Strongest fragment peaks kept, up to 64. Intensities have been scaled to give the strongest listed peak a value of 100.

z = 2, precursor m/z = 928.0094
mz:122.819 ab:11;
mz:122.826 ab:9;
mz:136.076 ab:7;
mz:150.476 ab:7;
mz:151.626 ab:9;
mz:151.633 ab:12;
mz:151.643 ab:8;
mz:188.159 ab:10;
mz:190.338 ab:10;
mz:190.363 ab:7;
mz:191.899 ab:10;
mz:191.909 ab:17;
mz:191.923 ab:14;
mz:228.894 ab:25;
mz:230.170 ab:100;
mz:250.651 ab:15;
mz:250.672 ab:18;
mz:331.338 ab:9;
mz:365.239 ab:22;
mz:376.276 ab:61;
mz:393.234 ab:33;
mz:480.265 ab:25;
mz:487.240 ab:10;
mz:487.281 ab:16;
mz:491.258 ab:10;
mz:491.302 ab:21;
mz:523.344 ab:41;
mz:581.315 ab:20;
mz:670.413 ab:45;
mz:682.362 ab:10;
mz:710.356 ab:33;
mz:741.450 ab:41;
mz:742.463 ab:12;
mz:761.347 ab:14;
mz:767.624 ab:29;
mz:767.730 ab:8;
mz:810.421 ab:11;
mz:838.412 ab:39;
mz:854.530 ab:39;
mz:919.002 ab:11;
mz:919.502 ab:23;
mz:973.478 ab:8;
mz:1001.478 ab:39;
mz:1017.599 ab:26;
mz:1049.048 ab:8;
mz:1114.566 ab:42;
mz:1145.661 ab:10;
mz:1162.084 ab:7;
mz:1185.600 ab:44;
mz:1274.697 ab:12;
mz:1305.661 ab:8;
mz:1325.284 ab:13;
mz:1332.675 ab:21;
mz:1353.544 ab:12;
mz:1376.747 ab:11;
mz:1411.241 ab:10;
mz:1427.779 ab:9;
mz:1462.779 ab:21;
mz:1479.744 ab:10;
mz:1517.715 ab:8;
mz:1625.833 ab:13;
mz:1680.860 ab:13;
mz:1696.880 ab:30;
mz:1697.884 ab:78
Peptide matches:
* (+229.16)-YSTEQYLAFFK(+229.16), confident
Backbone bonds with an ion: 10 of 10
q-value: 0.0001
Observed mass: 1854.004 Da
Order taken from the database: none
Peak annotations:
mz:122.819 ab:11 <none>;
mz:122.826 ab:9 <none>;
mz:136.076 ab:7 <imm. Y>;
mz:150.476 ab:7 <none>;
mz:151.626 ab:9 <none>;
mz:151.633 ab:12 <none>;
mz:151.643 ab:8 <none>;
mz:188.159 ab:10 <none>;
mz:190.338 ab:10 <none>;
mz:190.363 ab:7 <none>;
mz:191.899 ab:10 <none>;
mz:191.909 ab:17 <none>;
mz:191.923 ab:14 <none>;
mz:228.894 ab:25 <none>;
mz:230.170 ab:100 <intact tag>;
mz:250.651 ab:15 <none>;
mz:250.672 ab:18 <none>;
mz:331.338 ab:9 <none>;
mz:365.239 ab:22 <a1>;
mz:376.276 ab:61 <y1>;
mz:393.234 ab:33 <b1>;
mz:480.265 ab:25 <b2>;
mz:487.240 ab:10 <none>;
mz:487.281 ab:16 <none>;
mz:491.258 ab:10 <none>;
mz:491.302 ab:21 <none>;
mz:523.344 ab:41 <y2>;
mz:581.315 ab:20 <b3>;
mz:670.413 ab:45 <y3>;
mz:682.362 ab:10 <a4>;
mz:710.356 ab:33 <b4>;
mz:741.450 ab:41 <y4>;
mz:742.463 ab:12 <none>;
mz:761.347 ab:14 <none>;
mz:767.624 ab:29 <none>;
mz:767.730 ab:8 <none>;
mz:810.421 ab:11 <a5>;
mz:838.412 ab:39 <b5>;
mz:854.530 ab:39 <y5>;
mz:919.002 ab:11 <parent-H2O^2>;
mz:919.502 ab:23 <parent-NH3^2>;
mz:973.478 ab:8 <a6>;
mz:1001.478 ab:39 <b6>;
mz:1017.599 ab:26 <y6>;
mz:1049.048 ab:8 <none>;
mz:1114.566 ab:42 <b7>;
mz:1145.661 ab:10 <y7>;
mz:1162.084 ab:7 <none>;
mz:1185.600 ab:44 <b8>;
mz:1274.697 ab:12 <y8>;
mz:1305.661 ab:8 <none>;
mz:1325.284 ab:13 <none>;
mz:1332.675 ab:21 <b9>;
mz:1353.544 ab:12 <none>;
mz:1376.747 ab:11 <none>;
mz:1411.241 ab:10 <none>;
mz:1427.779 ab:9 <none>;
mz:1462.779 ab:21 <y10>;
mz:1479.744 ab:10 <b10>;
mz:1517.715 ab:8 <none>;
mz:1625.833 ab:13 <none>;
mz:1680.860 ab:13 <none>;
mz:1696.880 ab:30 <none>;
mz:1697.884 ab:78 <none>

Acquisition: The sample analysed here came from Lacticaseibacillus rhamnosus. Experimental condition: strain: BS-Pro-8 (KCTC 15876BP); material: bacterial vesicles (extracellular vesicles and cell-derived vesicles, pooled); method: TMT 6-plex, nano-LC C18, Orbitrap Exploris 480; tmt channels: extracellular vesicles and cell-derived vesicles. The digesting enzyme was trypsin. These are HCD spectra.